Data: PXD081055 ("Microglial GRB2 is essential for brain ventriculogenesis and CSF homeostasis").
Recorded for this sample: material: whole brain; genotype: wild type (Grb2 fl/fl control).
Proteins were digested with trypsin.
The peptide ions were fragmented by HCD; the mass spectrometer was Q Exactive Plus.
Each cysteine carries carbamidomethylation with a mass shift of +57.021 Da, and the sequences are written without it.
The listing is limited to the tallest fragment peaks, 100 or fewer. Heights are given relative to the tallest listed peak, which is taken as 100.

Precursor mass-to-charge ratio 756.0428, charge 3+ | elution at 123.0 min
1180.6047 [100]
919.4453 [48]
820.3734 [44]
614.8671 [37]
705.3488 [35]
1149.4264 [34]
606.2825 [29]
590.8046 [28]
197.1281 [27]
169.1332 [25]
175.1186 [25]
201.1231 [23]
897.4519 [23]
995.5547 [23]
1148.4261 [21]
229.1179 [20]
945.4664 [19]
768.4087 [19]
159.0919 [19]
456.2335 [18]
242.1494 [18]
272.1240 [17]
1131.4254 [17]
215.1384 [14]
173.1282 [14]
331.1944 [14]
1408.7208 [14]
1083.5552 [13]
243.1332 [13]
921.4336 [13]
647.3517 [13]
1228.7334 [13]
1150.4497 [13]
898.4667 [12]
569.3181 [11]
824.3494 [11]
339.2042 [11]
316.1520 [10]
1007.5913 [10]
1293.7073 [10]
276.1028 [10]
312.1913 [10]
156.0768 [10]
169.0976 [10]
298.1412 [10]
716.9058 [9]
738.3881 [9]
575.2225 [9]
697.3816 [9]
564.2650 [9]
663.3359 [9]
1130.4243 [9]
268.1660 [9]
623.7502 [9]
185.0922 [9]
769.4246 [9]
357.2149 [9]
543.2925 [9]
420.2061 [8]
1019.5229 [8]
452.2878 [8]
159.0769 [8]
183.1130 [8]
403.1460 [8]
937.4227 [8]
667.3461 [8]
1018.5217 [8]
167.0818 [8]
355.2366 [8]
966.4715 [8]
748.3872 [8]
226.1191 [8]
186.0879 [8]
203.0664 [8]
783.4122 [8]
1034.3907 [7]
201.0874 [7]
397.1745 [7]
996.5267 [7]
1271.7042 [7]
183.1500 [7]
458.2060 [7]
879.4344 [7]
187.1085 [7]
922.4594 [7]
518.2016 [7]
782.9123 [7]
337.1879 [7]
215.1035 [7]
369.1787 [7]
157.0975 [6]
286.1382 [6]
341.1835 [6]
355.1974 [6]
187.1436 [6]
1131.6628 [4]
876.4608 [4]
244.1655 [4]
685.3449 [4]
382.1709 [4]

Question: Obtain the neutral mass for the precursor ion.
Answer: (m/z − 1.00728) × 3 = 2265.107 Da.

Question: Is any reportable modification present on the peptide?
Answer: No, nothing to report.

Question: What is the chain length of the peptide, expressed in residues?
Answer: Number of residues: 21.

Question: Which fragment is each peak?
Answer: 175.1186 [y1], 456.2335 [y4], 569.3181 [y5], 697.3816 [y6], 768.4087 [y7], 897.4519 [y8], 996.5267 [y9], 1083.5552 [y10], 1180.6047 [y11], 590.8046 [y11²⁺], 1293.7073 [y12], 647.3517 [y12²⁺], 1408.7208 [y13], 782.9123 [y15²⁺], 1019.5229 [y19²⁺], 229.1179 [b2], 316.1520 [b3], 879.4344 [y8-H2O], 298.1412 [b3-H2O], 369.1787 [b4-H2O], 201.1231 [a2], 272.1240 [int(GVD)], 403.1460 [int(DSAE)], 458.2060 [int(WGVD)], 159.0919 [imm(W)], 783.4122 [y15²⁺+i]

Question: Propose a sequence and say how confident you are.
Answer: IDSAEWGVDLPSVEAQLGSHR (firm)

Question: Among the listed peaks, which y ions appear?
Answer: y1, y4, y5, y6, y7, y8, y9, y10, y11, y12, y13, y15 and y19.